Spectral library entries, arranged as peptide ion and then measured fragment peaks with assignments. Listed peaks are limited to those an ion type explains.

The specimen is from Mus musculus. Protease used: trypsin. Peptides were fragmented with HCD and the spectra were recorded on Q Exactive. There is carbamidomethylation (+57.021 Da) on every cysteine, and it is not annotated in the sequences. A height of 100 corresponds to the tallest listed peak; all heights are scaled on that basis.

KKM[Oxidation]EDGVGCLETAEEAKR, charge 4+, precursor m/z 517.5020
• 145.0969 <10%> int TA-CO
• 157.0970 <4%> int GV
• 158.0925 <4%> y_1-NH3
• 173.0917 <8%> int TA
• 175.1187 <42%> y_1
• 190.0641 <9%> int GC-CO
• 200.1389 <3%> int AK
• 201.0869 <7%> int AE
• 213.0865 <9%> int ET-H2O
• 215.1387 <18%> int LE-CO
• 218.0591 <48%> int GC
• 231.0975 <4%> int ET
• 243.1337 <15%> int LE
• 243.1457 <6%> y_4-H2O^2
• 246.1268 <24%> int CL-CO
• 257.1968 <4%> b_2
• 259.0924 <3%> int EE
• 274.1211 <8%> int CL
• 286.1880 <6%> y_2-NH3
• 303.2136 <12%> y_2
• 307.6661 <15%> y_5-H2O^2
• 316.6716 <6%> y_5^2
• 324.6545 <5%> b_5^2
• 331.1436 <10%> int GCL
• 344.1814 <4%> int LET
• 352.1903 <13%> y_6^2
• 357.2251 <5%> y_3-NH3
• 374.2507 <34%> y_3
• 402.7168 <21%> y_7^2
• 403.1646 <4%> int CLE
• 431.2109 <4%> b_8^2
• 458.2298 <31%> y_8-H2O^2
• 467.2359 <14%> y_8^2
• 479.2265 <3%> b_13^3
• 485.2842 <6%> y_4-H2O
• 502.2205 <8%> b_9-H2O^2
• 503.2934 <52%> y_4
• 511.2251 <14%> b_9^2
• 514.7729 <4%> y_9-H2O^2
• 523.7776 <25%> y_9^2
• 533.2758 <6%> b_4
• 567.7672 <8%> b_10^2
• 584.3030 <6%> b_5-CH4SO
• 594.7856 <4%> y_10-H2O^2
• 603.7920 <7%> y_10^2
• 614.3264 <10%> y_5-H2O
• 623.2999 <4%> y_11-H2O^2
• 623.7973 <4%> y_11-H2O^2+i
• 641.3235 <12%> b_6-CH4SO
• 648.3022 <8%> b_5
• 673.8078 <5%> b_12-H2O^2
• 686.3455 <3%> y_6-NH3
• 687.3106 <4%> b_6-H2O
• 703.3727 <73%> y_6
• 705.3209 <14%> b_6
• 740.3948 <9%> b_7-CH4SO
• 786.4137 <8%> y_7-H2O
• 787.3969 <5%> y_7-NH3
• 797.4148 <3%> b_8-CH4SO
• 804.4210 <100%> y_7
• 861.4141 <6%> b_8
• 915.4531 <20%> y_8-H2O
• 933.4630 <53%> y_8
• 957.4457 <4%> b_9-CH4SO
• 1021.4394 <5%> b_9
• 1046.5477 <22%> y_9
Conf.: confident, 99%

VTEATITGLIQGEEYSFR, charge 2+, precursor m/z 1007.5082
• 175.1182 <16%> y_1
• 183.1127 <13%> b_2-H2O
• 201.1225 <14%> b_2
• 312.1542 <18%> b_3-H2O
• 502.2473 <17%> b_5
• 572.2820 <21%> y_4
• 701.3210 <30%> y_5
• 887.3870 <44%> y_7
• 1015.4425 <39%> y_8
• 1128.5265 <56%> y_9
• 1241.6139 <18%> y_10
• 1298.6294 <74%> y_11
• 1399.6841 <100%> y_12
• 1512.7645 <22%> y_13
• 1613.8118 <15%> y_14
Conf.: confident, 99%